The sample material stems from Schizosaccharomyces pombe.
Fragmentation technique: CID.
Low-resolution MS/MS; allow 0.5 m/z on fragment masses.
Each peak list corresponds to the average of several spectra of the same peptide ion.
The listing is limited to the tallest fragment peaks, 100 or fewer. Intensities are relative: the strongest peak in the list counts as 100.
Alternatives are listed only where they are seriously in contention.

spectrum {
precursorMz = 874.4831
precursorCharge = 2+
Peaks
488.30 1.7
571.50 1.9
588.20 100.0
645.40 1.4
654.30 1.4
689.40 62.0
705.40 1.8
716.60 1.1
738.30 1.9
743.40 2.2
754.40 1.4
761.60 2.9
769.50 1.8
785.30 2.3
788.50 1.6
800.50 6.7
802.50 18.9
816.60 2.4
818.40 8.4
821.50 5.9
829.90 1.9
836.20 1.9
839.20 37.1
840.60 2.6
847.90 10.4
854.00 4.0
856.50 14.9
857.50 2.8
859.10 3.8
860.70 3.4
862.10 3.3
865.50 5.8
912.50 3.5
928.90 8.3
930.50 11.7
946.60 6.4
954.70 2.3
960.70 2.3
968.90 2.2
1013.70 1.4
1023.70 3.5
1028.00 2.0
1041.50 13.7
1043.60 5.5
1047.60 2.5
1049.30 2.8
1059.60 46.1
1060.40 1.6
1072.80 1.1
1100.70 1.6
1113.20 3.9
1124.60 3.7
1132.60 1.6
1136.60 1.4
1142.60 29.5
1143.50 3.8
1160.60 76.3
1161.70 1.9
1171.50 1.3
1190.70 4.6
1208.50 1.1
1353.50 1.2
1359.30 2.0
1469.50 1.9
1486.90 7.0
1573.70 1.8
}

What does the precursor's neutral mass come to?
A neutral mass of 1746.952 Da follows from (m/z − 1.00728) × 2.

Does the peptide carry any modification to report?
No.

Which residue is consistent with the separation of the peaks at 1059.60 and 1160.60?
Difference 101.00, in line with threonine (T) (residue mass 101.05).

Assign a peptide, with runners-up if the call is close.
LITETFLQITPTQSR (high)

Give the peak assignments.
588.20 (y5) | 689.40 (y6) | 761.60 (y13++) | 800.50 (b7-H2O) | 802.50 (y7) | 818.40 (b7) | 865.50 (parent-H2O++) | 912.50 (y8-H2O) | 930.50 (y8) | 946.60 (b8) | 1041.50 (b9-H2O) | 1043.60 (y9) | 1059.60 (b9) | 1060.40 (b9 iso1) | 1142.60 (b10-H2O) | 1143.50 (b10-H2O iso1) | 1160.60 (b10) | 1161.70 (b10 iso1) | 1190.70 (y10) | 1486.90 (b13)

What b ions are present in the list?
b7, b8, b9, b10 and b13.

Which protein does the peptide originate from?
Uncharacterized protein C328.01c (SPAC328.01c, O14116), residues 1003 to 1017.